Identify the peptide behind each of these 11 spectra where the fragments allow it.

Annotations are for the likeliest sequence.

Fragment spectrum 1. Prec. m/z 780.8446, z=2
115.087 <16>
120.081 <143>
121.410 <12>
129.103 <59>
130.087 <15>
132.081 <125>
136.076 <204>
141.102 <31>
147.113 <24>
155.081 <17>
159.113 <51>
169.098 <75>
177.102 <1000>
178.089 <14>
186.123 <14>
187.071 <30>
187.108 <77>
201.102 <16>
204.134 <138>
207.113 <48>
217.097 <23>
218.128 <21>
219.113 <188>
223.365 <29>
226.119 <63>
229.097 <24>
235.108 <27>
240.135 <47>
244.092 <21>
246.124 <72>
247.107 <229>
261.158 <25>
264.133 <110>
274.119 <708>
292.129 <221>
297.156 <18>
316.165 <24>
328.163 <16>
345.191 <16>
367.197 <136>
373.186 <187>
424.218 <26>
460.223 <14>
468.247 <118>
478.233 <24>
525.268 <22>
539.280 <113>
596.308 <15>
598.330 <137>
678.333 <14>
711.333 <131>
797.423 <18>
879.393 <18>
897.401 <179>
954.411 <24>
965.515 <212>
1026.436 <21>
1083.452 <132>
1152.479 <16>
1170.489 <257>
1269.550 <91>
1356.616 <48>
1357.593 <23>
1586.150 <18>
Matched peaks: no ion series assigned
Suggested sequence: no peptide assigned

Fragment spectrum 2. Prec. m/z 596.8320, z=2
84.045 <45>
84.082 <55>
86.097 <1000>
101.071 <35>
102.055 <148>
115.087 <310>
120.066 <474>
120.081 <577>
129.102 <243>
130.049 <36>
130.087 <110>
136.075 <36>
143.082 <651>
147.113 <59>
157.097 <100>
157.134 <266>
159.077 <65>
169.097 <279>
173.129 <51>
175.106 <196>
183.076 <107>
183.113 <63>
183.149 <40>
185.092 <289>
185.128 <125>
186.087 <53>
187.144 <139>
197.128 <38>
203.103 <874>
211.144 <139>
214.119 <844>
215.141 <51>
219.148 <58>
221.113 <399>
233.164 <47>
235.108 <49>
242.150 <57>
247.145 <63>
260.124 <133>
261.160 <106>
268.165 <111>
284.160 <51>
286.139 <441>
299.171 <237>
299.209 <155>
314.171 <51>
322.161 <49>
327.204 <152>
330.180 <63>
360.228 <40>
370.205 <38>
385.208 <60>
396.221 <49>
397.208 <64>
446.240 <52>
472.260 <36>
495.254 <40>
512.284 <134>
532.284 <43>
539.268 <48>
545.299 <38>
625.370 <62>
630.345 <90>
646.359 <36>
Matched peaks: y1 120.07; y2 221.11; y3 322.16; b2 143.08; b3 214.12; b4 327.20; b6 512.28; b7 625.37; y1-H2O 102.06; y2-H2O 203.10; b6-NH3 495.25; a2 115.09; a4 299.21; int(AL-CO) 157.13; int(AL) 185.13; int(GQ) 186.09; int(FV-CO) 219.15; int(IF-CO) 233.16; int(QI) 242.15; int(FV) 247.15; int(IF) 261.16; int(LGQ) 299.17; int(IFV) 360.23; int(GQIF) 446.24; Q-NH3 immonium 84.05; L/I immonium 86.10; Q immonium 101.07; F immonium 120.08
Suggested sequence: AAALGQIFVTTT
Reliability: 99%
Source protein: Adenosylhomocysteinase (BJF96_g5168, A0A2J8F7L7); Protein positions: 268-279

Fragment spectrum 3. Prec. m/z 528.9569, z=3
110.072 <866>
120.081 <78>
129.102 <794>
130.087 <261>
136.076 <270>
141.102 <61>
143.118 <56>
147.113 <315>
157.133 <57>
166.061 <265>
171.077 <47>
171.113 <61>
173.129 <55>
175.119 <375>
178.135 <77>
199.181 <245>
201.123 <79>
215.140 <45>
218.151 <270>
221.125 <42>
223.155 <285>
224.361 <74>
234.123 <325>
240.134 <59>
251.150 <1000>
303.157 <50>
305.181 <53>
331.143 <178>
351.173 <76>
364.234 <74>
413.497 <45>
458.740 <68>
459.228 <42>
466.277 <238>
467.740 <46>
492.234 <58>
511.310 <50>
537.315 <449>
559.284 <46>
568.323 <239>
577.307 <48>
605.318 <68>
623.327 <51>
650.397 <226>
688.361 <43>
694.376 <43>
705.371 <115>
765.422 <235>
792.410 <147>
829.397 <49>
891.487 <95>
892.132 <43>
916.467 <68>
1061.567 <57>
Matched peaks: y1 147.11; y2 218.15; y6 568.32; y7 705.37; y8 792.41; y9 891.49; y11 1061.57; b2 251.15; b3 364.23; b6 694.38; y1-H2O 129.10; y1-NH3 130.09; y2-NH3 201.12; y7-NH3 688.36; a2 223.16; int(GL-CO) 143.12; int(GL) 171.11; int(LC[Carbamidomethyl]G) 331.14; H immonium 110.07
Suggested sequence: LHLC[Carbamidomethyl]GLVSHGGVHAK
Reliability: 90%
Source protein: 2,3-bisphosphoglycerate-independent phosphoglycerate mutase (BJF96_g4189, A0A2J8C680); Protein positions: 118-132

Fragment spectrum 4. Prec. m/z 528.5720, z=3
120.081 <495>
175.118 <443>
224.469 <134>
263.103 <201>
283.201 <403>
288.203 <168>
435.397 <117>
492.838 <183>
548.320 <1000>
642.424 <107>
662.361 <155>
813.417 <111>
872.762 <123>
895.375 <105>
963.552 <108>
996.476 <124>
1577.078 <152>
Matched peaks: y1 175.12; y2 288.20; y4 548.32; y5 662.36; b2 263.10; F immonium 120.08
Suggested sequence: FDIGDEDENPYIR with an M+1 precursor
Reliability: 90%

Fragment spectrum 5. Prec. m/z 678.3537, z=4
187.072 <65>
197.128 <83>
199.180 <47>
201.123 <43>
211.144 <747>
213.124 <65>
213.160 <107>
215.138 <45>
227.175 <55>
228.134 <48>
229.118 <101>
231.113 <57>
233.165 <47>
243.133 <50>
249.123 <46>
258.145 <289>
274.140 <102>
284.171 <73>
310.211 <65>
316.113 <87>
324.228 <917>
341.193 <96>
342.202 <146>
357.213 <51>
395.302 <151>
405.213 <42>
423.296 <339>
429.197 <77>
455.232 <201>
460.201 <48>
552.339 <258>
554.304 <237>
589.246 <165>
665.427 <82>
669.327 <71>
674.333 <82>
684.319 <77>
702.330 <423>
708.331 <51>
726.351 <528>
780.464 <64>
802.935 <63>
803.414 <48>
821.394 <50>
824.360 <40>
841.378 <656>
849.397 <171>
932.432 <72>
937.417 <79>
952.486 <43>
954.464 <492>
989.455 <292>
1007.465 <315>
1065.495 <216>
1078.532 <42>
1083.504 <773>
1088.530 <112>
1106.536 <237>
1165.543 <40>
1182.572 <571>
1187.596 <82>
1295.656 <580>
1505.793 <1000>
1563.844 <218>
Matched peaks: y2 284.17; y3 341.19; y4 455.23; y5 554.30; y6 669.33; y7 726.35; y8 841.38; y9 954.46; y10 1083.50; y11 1182.57; y12 1295.66; y14 1505.79; y15++ 802.94; b2 274.14; b4 460.20; b5 589.25; b6 702.33; b7 849.40; b9 1007.47; b10 1106.54; y10-H2O 1065.50; y11-NH3 1165.54; b6-H2O 684.32; b8-H2O 932.43; b9-H2O 989.46; b10-H2O 1088.53; b11-H2O 1187.60; a6 674.33; a10 1078.53; int(GE) 187.07; int(VP) 197.13; int(IL-CO) 199.18; int(VE-CO) 201.12; int(PI) 211.14; int(LV) 213.16; int(EL-CO) 215.14; int(IL) 227.18; int(VE) 229.12; int(FT-H2O) 231.11; int(EL) 243.13; int(FT) 249.12; int(TGV) 258.15; int(VPI) 310.21; int(GEE) 316.11; int(PIL) 324.23; int(LVE) 342.20; int(TGVV) 357.21; int(FTGV) 405.21; int(VPIL) 423.30; int(GEEL) 429.20; int(PILVE) 552.34
Suggested sequence: SK[Carboxymethyl]GEELFTGVVPILVELDGDVNGHK
Reliability: 70%

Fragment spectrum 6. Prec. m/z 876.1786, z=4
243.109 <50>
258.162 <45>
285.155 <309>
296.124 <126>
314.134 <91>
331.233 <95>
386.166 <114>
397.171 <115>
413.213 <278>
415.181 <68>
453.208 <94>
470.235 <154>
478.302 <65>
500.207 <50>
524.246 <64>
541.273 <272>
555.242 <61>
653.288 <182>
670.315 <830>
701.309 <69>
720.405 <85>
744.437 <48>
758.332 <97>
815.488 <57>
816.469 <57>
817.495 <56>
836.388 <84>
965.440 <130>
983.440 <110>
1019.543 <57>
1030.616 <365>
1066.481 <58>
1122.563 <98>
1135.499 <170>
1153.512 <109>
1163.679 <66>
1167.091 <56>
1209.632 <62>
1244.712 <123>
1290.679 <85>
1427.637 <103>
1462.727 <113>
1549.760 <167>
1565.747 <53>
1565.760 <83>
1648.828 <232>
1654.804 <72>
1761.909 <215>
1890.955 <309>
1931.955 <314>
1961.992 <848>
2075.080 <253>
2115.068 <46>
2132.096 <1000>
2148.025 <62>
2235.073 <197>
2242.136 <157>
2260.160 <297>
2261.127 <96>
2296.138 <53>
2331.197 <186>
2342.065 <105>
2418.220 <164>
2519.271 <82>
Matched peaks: y3 331.23; y4 478.30; y6 720.41; y9 1019.54; y11 1290.68; y13 1462.73; y14 1549.76; y15 1648.83; y16 1761.91; y17 1890.96; y18 1961.99; y19 2075.08; y20 2132.10; y21 2260.16; y22 2331.20; y23 2418.22; y24 2519.27; b2 285.16; b3 413.21; b4 470.24; b5 541.27; b6 670.32; b9 983.44; b14 1427.64; y20-NH3 2115.07; y21-H2O 2242.14; b4-NH3 453.21; b5-NH3 524.25; b6-NH3 653.29; b8-H2O 836.39; b9-H2O 965.44; b10-H2O 1066.48; b11-H2O 1153.51; int(NQ) 243.11; int(EPS-H2O) 296.12; int(EPS) 314.13; int(QGAE) 386.17; int(PSET) 415.18
Suggested sequence: [Carbamidomethyl]-INQGAEPSETSAQGIAEIVSGDRDAEVNQFLAK
Reliability: 70%

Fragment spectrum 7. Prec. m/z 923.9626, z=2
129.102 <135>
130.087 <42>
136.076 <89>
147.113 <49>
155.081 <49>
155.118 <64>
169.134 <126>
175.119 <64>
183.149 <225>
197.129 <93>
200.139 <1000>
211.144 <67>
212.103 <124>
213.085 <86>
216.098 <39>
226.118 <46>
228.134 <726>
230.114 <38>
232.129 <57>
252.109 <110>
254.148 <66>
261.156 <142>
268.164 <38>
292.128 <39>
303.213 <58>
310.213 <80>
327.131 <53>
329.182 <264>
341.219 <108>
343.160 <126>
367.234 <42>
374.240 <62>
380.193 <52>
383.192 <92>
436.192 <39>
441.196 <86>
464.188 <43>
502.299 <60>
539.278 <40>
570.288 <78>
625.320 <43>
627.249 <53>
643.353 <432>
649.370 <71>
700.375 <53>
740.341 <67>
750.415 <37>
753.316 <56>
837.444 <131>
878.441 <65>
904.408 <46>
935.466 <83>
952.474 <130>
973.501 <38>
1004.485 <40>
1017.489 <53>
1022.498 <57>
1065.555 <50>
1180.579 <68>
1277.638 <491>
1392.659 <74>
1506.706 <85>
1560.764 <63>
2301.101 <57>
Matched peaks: y1 147.11; y2 261.16; y3 374.24; y4 502.30; y5 649.37; y6 750.42; y7 837.44; y8 952.47; y9 1065.56; y10 1180.58; y11 1277.64; y12 1392.66; y13 1506.71; b2 228.13; b3 341.22; b5 570.29; y1-H2O 129.10; y1-NH3 130.09; a2 200.14; int(DP) 213.09; int(NDP) 327.13; int(IND) 343.16; int(DPDI) 441.20
Suggested sequence: [Carbamidomethyl]-GLINDPDIDSTFQINK
Reliability: 70%

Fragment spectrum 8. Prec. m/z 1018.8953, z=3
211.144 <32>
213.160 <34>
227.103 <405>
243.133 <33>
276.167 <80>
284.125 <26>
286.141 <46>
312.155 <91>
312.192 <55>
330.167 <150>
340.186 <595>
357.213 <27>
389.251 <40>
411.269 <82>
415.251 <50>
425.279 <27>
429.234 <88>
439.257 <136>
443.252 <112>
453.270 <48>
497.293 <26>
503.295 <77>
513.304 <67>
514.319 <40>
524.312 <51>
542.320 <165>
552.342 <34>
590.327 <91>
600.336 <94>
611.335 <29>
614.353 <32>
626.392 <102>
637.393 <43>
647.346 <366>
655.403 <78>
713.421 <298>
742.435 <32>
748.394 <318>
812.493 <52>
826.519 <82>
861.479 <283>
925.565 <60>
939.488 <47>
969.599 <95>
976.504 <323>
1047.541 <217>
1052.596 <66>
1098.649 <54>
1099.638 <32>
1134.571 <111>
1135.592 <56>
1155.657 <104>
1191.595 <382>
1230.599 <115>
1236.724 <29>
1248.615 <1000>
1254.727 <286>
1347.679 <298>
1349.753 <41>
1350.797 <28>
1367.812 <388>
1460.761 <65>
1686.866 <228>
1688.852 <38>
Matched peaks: y2 276.17; y3 389.25; y4 503.30; y5 590.33; y6 647.35; y7 748.39; y8 861.48; y9 976.50; y10 1047.54; y11 1134.57; y12 1191.60; y13 1248.62; y14 1347.68; y15 1460.76; y17 1686.87; b3 330.17; b4 443.25; b5 542.32; b6 655.40; b7 742.44; b9 969.60; b10 1098.65; b11 1155.66; b12 1254.73; b13 1367.81; y13-H2O 1230.60; b3-H2O 312.16; b5-H2O 524.31; b6-H2O 637.39; b12-H2O 1236.72; b13-NH3 1350.80; int(LP) 211.14; int(IV) 213.16; int(PE) 227.10; int(EI) 243.13; int(VEG) 286.14; int(LPE) 340.19; int(KVE) 357.21; int(SEIV) 429.23; int(VLPE) 439.26; int(LPEL) 453.27
Suggested sequence: LSEIVLSKVEGVLPELVGGSADLTGSNLTR with an M+1 precursor
Reliability: 99%
Source protein: Transketolase (BJF96_g2608, A0A2J8FS45); Protein positions: 361-390

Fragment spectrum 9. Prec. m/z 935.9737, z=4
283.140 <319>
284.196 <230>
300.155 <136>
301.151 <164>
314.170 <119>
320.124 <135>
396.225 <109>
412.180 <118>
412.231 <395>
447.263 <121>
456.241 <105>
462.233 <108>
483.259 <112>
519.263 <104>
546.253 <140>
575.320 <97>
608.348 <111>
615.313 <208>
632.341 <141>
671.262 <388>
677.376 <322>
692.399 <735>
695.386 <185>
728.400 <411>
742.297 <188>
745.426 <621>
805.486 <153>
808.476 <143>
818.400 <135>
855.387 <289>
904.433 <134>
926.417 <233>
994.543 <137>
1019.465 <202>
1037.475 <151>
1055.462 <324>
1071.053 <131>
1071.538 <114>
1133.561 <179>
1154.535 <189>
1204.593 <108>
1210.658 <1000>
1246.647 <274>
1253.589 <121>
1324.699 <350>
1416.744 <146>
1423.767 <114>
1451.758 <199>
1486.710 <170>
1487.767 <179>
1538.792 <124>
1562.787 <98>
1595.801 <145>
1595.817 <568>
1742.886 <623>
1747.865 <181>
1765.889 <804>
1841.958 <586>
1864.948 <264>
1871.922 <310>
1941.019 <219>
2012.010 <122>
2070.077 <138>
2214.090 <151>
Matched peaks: y6 692.40; y7 805.49; y11 1210.66; y12 1324.70; y13 1423.77; y14 1538.79; y15 1595.82; y16 1742.89; y17 1841.96; y18 1941.02; y19 2070.08; y20++ 1071.05; b3 284.20; b4 447.26; b6 632.34; b7 745.43; b15 1486.71; b6-NH3 615.31; b7-NH3 728.40; int(PGQ) 283.14; int(DAL) 300.16; int(LAE) 314.17; int(FGD) 320.12; int(ANLP) 396.23; int(PGQE) 412.18; int(LYAN) 462.23
Suggested sequence: AVLYANLPGQESGDALAEVVFGDVNPNGHLPYTIAK with an M+1 precursor
Reliability: 45%
Alternative assignments: AVLYANLPGQ[Deamidated]ESGDALAEVVFGDVNPNGHLPYTIAK (40%)
The 1 Da shift has two readings: isotope or deamidation.

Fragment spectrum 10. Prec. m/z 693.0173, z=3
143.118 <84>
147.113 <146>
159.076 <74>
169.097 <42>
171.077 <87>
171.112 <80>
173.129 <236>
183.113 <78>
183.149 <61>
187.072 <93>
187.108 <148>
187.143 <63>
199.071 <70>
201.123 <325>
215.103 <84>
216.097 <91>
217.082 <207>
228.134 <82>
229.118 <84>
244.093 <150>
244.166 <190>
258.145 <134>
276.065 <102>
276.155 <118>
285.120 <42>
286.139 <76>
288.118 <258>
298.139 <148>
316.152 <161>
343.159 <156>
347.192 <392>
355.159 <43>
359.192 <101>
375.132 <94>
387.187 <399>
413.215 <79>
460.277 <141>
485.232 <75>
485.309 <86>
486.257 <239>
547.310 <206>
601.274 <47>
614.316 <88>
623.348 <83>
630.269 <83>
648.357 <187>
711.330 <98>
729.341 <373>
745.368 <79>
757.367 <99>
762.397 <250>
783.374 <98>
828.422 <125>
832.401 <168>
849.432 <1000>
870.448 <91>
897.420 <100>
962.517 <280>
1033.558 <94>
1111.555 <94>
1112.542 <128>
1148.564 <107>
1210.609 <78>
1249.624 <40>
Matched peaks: y1 147.11; y2 276.16; y3 347.19; y4 460.28; y5 547.31; y6 648.36; y7 762.40; y8 849.43; y9 962.52; y10 1033.56; y12 1249.62; b2 201.12; b3 316.15; b4 387.19; b5 486.26; b6 614.32; b7 729.34; b8 828.42; y2-H2O 258.15; y7-NH3 745.37; y8-NH3 832.40; b2-H2O 183.11; b3-H2O 298.14; b7-H2O 711.33; b12-H2O 1210.61; a2 173.13; a4 359.19; int(AV-CO) 143.12; int(DA-CO) 159.08; int(AV) 171.11; int(DA) 187.07; int(DV-CO) 187.11; int(TD-H2O) 199.07; int(DV) 215.10; int(NT) 216.10; int(TD) 217.08; int(VQ) 228.13; int(QD) 244.09; int(DAV) 286.14; int(TDA) 288.12; int(VQD) 343.16
Suggested sequence: VTDAVQDVTN[Deamidated]ALSNTSIAEK
Reliability: 85%
Alternative assignments: VTDAVQDVTNALSNTSIAEK with an M+1 precursor (15%)
The 1 Da shift has two readings: isotope or deamidation.
Source protein: RRM domain-containing protein (BJF96_g2511, A0A2J8FCL4); Protein positions: 8-27

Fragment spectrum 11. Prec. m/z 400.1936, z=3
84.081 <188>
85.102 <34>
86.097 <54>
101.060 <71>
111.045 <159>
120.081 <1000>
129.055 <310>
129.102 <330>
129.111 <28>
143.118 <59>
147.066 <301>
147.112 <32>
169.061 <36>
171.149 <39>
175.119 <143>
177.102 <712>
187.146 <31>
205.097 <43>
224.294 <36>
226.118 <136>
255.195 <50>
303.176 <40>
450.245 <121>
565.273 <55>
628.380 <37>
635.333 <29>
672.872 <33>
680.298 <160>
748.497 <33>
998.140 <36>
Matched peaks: y1 175.12; y2 303.18; y3 450.25; y4 565.27; y5 680.30; b2 205.10; a2 177.10; K-NH3 immonium 84.08; F immonium 120.08
Suggested sequence: GFANKDDFQR with an M+1 precursor
Reliability: 99%

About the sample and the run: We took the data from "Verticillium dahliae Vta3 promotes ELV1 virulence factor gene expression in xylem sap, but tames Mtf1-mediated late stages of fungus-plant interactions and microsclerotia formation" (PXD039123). The sample was sourced from Verticillium dahliae JR2. Proteins were cut into peptides with trypsin. The peptides were measured on Q Exactive HF. Charge deconvolution was applied to those fragments whose charge was readable.